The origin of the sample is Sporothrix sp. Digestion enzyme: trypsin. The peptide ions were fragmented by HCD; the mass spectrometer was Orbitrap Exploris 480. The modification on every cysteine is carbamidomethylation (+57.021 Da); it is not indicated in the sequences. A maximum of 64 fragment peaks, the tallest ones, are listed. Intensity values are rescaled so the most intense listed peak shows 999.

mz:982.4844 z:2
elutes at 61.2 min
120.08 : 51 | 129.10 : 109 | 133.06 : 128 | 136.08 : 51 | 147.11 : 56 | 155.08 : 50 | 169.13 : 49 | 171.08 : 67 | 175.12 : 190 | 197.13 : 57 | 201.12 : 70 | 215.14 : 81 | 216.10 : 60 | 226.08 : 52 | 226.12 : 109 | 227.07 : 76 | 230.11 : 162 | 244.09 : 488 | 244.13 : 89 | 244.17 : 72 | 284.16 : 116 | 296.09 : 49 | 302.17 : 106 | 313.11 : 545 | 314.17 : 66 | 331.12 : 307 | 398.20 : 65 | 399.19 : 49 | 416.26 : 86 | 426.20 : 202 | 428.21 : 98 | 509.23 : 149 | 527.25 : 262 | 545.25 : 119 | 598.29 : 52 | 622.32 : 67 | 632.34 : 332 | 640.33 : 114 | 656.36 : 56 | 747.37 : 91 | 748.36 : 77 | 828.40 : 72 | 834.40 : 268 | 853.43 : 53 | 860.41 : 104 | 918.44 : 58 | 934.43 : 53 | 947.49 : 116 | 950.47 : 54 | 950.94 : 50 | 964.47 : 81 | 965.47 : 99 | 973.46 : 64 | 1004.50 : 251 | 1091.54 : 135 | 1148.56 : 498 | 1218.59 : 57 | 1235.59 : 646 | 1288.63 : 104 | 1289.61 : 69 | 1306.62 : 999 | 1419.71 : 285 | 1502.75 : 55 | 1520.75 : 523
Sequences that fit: {"DQSITIASGSGLSDSEIQR": "secure, 99%"}
Modified residues: none; Precursor mass error: +2.5 ppm; Share of listed intensity explained: 75%; Bonds covered: 15 of 18; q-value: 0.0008; Precursor neutral mass: 1962.954 Da; Residues whose order the peaks leave open: D1-Q2, S15-E16, I17-Q18
Matched peaks: 175.12 is y1, 197.13 is int IT-H2O, 201.12 is int SI, 215.14 is int IT, 216.10 is a2, 226.08 is b2-H2O, 227.07 is b2-NH3, 244.09 is b2, 284.16 is int SIT-H2O, 302.17 is int SIT, 313.11 is b3-H2O, 331.12 is b3, 416.26 is y3, 426.20 is b4-H2O, 527.25 is b5-H2O, 545.25 is b5, 632.34 is y5, 640.33 is b6-H2O, 747.37 is y6, 834.40 is y7, 947.49 is y8, 1004.50 is y9, 1091.54 is y10, 1148.56 is y11, 1235.59 is y12, 1288.63 is y13-H2O, 1289.61 is y13-NH3, 1306.62 is y13, 1419.71 is y14, 1502.75 is y15-H2O, 1520.75 is y15